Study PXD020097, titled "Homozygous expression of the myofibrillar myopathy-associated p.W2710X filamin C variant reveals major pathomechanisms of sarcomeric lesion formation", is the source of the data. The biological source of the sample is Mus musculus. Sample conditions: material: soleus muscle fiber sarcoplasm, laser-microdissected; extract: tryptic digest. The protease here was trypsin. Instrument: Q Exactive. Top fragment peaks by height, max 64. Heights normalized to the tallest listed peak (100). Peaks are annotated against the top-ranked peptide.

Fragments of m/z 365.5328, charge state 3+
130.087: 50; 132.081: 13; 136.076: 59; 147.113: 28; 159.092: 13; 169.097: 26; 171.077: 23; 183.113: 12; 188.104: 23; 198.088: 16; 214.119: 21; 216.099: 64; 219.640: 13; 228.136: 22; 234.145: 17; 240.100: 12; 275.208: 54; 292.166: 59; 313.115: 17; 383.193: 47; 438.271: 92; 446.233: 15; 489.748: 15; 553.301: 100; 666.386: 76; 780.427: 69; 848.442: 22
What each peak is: 147.113 (y1), 275.208 (y2), 438.271 (y3), 219.640 (y3^2+), 553.301 (y4), 666.386 (y5), 780.427 (y6), 214.119 (b2), 130.087 (y1-NH3), 489.748 (y8-NH3^2+), 188.104 (int(NT-CO)), 198.088 (int(NT-H2O)), 216.099 (int(NT)), 228.136 (int(NL)), 292.166 (int(YK)), 136.076 (imm(Y))
Peptide: VNTNLDYKK
Confidence in the match: 99%
PTMs: none
Formula: C48H79N13O16
Monoisotopic mass: 1093.5768 Da
Error: -0.2 ppm
Explained intensity: 78%
Cleavages seen: 7 of 8
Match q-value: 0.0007
Protein's organism: Mus musculus
Residues the ladder does not order: V1-N2